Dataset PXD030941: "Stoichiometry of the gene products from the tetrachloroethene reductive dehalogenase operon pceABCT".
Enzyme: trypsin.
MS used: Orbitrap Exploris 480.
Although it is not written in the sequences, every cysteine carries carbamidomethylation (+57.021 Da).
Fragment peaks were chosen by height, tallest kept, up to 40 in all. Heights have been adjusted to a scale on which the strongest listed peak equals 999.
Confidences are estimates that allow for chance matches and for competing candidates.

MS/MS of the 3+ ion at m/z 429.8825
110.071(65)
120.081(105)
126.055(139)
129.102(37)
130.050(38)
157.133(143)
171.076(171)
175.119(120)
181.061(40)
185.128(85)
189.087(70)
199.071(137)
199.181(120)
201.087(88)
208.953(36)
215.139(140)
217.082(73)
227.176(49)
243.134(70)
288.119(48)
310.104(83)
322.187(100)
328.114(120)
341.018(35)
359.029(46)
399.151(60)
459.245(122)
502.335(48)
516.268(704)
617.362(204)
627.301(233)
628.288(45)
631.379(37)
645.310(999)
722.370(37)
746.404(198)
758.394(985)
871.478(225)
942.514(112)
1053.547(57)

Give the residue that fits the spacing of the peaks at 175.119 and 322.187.
That is a gap of 147.068, so it matches phenylalanine (F) (residue mass 147.068).

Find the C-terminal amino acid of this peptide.
That is arginine (R).

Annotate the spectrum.
175.119 y1
322.187 y2
459.245 y3
516.268 y4
645.310 y5
758.394 y6
871.478 y7
942.514 y8
217.082 b2
627.301 y5-H2O
628.288 y5-NH3
1053.547 y9-H2O
199.071 b2-H2O
328.114 b3-H2O
399.151 b4-H2O
189.087 a2
157.133 int. AL-CO
185.128 int. AL
199.181 int. LL-CO
201.087 int. EA
215.139 int. LE-CO
227.176 int. LL
243.134 int. LE
288.119 int. SEA
110.071 H immonium
120.081 F immonium

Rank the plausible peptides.
ESEALLEGHFR
Conf.: 0.99
Other candidates: n/a

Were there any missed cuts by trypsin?
No missed cleavages.